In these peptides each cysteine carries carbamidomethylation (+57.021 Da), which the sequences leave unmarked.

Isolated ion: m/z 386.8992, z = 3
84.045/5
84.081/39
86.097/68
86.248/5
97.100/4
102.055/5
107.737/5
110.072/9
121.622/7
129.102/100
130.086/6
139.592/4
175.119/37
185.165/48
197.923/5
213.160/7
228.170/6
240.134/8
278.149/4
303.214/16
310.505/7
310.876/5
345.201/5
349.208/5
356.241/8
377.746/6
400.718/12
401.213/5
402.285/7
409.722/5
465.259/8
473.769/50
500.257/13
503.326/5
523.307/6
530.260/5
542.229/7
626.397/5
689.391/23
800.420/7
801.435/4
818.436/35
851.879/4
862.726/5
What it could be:
1. LVKEGETVKR (firm)
Theoretical neutral mass: 1157.6768 Da
Explained intensity: 63%
Bonds covered: 8 of 9
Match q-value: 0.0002
Protein: ATP synthase subunit alpha (ASPBRDRAFT_43049, A0A1L9UJ47)
Residues: 38-47
Protein's organism: Aspergillus brasiliensis
Observed mass: 1157.676 Da
Ion assignments:
84.045	imm E-H2O
84.081	imm K-NH3
86.097	imm L/I
102.055	imm E
175.119	y1
185.165	a2
213.160	b2
228.170	internal VK
303.214	y2
345.201	y6^2
400.718	y7-H2O^2
402.285	y3
409.722	y7^2
465.259	y8-NH3^2
473.769	y8^2
503.326	y4
523.307	y9^2
689.391	y6
800.420	y7-H2O
818.436	y7

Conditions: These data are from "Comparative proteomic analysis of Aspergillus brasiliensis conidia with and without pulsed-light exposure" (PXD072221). The sample was prepared from Aspergillus brasiliensis CBS 101740. Sample conditions: strain: CBS 101740; material: conidia; treatment: untreated control; dose: 0 J/cm2. The protein sample was treated with trypsin for digestion. Instrument for these spectra: Q Exactive HF.